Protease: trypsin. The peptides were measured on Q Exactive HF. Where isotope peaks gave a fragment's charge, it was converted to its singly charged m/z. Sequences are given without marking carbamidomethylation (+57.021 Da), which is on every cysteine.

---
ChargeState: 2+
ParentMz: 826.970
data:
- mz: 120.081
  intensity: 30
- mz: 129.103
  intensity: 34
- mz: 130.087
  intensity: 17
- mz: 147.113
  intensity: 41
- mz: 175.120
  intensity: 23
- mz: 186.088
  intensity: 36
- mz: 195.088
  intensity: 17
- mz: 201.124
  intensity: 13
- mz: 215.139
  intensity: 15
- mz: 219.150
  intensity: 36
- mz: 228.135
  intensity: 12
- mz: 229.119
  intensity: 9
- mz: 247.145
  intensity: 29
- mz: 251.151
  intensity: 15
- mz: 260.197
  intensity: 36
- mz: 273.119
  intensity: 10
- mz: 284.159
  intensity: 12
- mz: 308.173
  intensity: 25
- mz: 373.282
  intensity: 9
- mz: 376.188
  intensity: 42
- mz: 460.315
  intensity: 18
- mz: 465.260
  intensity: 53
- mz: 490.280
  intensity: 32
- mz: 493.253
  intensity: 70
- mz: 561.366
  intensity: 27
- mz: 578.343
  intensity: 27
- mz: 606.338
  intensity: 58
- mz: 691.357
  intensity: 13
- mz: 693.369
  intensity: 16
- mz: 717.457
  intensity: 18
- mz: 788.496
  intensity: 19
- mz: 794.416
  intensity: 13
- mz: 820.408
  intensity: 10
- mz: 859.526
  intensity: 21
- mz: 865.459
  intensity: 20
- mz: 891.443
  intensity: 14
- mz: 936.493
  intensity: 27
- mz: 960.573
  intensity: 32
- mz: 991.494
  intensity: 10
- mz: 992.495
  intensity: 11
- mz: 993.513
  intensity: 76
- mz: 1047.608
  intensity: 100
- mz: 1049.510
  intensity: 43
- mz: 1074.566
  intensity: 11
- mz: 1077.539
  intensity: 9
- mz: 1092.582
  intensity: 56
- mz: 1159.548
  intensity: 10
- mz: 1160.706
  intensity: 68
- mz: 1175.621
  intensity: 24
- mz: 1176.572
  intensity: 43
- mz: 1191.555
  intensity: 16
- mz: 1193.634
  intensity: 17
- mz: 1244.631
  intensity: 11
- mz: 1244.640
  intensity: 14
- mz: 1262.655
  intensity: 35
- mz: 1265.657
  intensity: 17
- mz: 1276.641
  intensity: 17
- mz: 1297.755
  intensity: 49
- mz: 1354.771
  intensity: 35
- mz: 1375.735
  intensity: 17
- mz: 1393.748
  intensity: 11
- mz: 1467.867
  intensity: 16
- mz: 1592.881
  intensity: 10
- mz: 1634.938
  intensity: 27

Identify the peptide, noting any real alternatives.
ANLGHLSTAAGVTSLIK 99%

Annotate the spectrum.
1047.61 [y11] | 993.51 [b11] | 493.25 [b5] | 606.34 [b6] | 1092.58 [b12] | 465.26 [a5] | 1297.76 [y13] | 147.11 [y1] | 186.09 [b2] | 260.20 [y2] | 1354.77 [y14] | 1262.66 [b14-H2O] | 129.10 [y1-H2O] | 960.57 [y10] | 561.37 [y5] | 936.49 [b10] | 578.34 [a6] | 308.17 [internal-LGH] | 1175.62 [b13-H2O] | 859.53 [y9] | 865.46 [b9] | 788.50 [y8] | 717.46 [y7] | 460.32 [y4] | 1193.63 [b13] | 1375.74 [b15-H2O] | 195.09 [internal-GH] | 130.09 [y1-NH3] | 1467.87 [y15] | 693.37 [b7] | 251.15 [internal-HL] | 201.12 [internal-LS] | 794.42 [b8] | 228.14 [internal-NL] | 1074.57 [b12-H2O] | 1393.75 [b15] | 373.28 [y3]

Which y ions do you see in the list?
y1, y2, y3, y4, y5, y7, y8, y9, y10, y11, y13, y14 and y15.